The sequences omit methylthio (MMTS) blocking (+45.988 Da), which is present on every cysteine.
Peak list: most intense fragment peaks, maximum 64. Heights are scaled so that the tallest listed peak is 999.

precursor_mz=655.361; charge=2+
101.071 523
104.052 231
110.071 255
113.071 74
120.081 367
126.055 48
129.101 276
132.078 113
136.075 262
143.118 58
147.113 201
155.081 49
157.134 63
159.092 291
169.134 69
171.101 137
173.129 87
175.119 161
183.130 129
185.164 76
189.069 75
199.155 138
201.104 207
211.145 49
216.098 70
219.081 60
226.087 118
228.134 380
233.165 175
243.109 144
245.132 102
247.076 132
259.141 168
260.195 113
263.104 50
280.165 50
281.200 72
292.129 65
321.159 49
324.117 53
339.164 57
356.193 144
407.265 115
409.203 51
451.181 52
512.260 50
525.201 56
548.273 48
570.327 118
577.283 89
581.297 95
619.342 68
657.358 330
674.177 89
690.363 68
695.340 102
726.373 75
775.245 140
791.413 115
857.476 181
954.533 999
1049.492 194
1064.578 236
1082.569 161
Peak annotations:
y1 +K	147.113
y2 +L	260.195
y3 +F	407.265
y4 +Y	570.327
y5 +S	657.358
y7 +TV	857.476
y8 +P	954.533
b2 +IN	228.134
b3 +Q	356.193
y1-H2O	129.101
y9-H2O	1064.578
b3-NH3	339.164
int PTVSY	548.273
int PTVSYF	695.340
Q immonium	101.071
F immonium	120.081
Y immonium	136.075
Match: INQPTVSYFLK [99%]
Mods: none; Elemental formula: C62H96N14O17; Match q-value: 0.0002; Residues the ladder does not order: I1-N2, T5-V6

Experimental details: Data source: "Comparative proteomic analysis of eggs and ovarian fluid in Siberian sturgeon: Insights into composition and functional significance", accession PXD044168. Taxon: Acipenser baerii. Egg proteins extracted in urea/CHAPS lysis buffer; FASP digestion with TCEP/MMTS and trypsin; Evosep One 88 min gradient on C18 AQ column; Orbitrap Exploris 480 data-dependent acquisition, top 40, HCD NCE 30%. Digest: trypsin. Instrument of acquisition: Orbitrap Exploris 480.